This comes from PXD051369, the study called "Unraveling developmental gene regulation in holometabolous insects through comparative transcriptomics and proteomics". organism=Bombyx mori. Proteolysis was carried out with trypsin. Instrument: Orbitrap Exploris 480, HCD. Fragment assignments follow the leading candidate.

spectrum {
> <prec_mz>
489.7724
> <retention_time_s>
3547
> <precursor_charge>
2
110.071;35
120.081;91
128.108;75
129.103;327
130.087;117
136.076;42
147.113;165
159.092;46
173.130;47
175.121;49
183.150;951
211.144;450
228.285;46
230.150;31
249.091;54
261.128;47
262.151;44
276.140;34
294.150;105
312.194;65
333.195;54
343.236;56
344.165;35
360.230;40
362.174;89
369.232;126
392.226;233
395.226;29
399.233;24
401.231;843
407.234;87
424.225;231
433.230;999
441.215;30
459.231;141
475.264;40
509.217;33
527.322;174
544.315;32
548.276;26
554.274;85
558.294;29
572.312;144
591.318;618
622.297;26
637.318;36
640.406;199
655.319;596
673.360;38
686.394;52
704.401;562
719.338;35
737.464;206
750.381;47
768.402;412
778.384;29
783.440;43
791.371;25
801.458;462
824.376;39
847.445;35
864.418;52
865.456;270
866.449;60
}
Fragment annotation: 129.103 [y1-H2O], 130.087 [y1-NH3], 147.113 [y1], 183.150 [a2], 211.144 [b2], 230.150 [y2-CH4SO], 249.091 [int(TM[+15.9949])], 261.128 [int(M[+15.9949]L)], 276.140 [y2-H2O], 294.150 [y2], 312.194 [int(PLT)], 343.236 [y3-CH4SO], 344.165 [int(LTM[+15.9949]-H2O)], 362.174 [int(LTM[+15.9949])], 401.231 [y7-CH4SO²⁺], 407.234 [y3], 424.225 [y7-H2O²⁺], 433.230 [y7²⁺], 459.231 [int(PLTM[+15.9949])], 544.315 [a5], 554.274 [y4], 572.312 [b5], 591.318 [y5-CH4SO], 655.319 [y5], 704.401 [y6-CH4SO], 768.402 [y6], 801.458 [y7-CH4SO], 847.445 [y7-H2O], 865.456 [y7]
Leading candidate: IPLTM[+15.9949]LM[+15.9949]K (prob. 0.99)
Modifications: oxidation on M5 and oxidation on M7
Precursor mass error: +1.3 ppm
Intensity explained: 79%
Source protein: Transferrin (692564, O97158)
Position in protein: 144-151
Neutral mass: 977.530 Da
Residues the ladder does not order: none